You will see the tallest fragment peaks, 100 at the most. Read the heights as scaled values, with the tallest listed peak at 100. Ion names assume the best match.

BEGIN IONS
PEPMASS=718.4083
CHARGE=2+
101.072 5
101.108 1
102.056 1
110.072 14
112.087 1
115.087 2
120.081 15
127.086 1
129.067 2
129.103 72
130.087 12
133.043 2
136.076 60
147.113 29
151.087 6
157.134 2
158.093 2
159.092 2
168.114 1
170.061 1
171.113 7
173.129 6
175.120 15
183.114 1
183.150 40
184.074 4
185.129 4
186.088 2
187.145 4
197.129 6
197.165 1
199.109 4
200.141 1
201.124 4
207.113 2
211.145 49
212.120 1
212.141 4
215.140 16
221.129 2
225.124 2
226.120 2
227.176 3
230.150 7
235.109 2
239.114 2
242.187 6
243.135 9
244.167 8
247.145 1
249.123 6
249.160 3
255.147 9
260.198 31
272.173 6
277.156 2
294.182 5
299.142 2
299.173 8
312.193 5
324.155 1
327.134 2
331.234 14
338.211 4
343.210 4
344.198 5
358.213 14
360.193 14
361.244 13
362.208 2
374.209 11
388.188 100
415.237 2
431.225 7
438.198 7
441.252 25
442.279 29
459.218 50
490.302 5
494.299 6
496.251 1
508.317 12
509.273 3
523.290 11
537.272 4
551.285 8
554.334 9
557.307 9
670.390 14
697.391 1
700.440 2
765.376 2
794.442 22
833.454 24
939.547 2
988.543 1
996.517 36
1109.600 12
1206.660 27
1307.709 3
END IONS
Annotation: 175.120 is y1; 272.173 is y2; 343.210 is y3; 442.279 is y4; 557.307 is y5; 670.390 is y6; 833.454 is y7; 996.517 is y8; 1109.600 is y9; 1206.660 is y10; 1307.709 is y11; 230.150 is b2; 158.093 is y1-NH3; 255.147 is y2-NH3; 212.141 is b2-H2O; 101.108 is a1; 294.182 is int. TPL-H2O; 312.193 is int. TPL; 374.209 is int. PLY; 537.272 is int. PLYY; 112.087 is imm. R-NH3; 136.076 is imm. Y
Sequences that fit:
  KTPLYYIDVAPR (0.90)
Mods: none; Molecular formula: C68H106N16O18; Theoretical neutral mass: 1434.7871 Da; Cleavages seen: 11 of 11; Organism: Neurospora crassa; Neutral mass: 1434.802 Da; Residues the ladder does not order: none

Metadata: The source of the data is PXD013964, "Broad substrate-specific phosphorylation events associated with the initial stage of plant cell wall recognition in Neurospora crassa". Species of origin: Neurospora crassa. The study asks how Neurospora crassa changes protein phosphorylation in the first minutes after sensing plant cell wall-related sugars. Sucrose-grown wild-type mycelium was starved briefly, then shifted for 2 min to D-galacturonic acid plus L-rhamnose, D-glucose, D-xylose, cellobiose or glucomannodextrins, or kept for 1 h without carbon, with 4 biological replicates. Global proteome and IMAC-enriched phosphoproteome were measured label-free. Sample details: strain: FGSC 2489; genotype: wild type; medium: Vogel's salts, pre-grown on 2% sucrose; treatment: D-xylose; dose: 2 mM; time: 2 minute. The protease used was trypsin. Run on Q Exactive.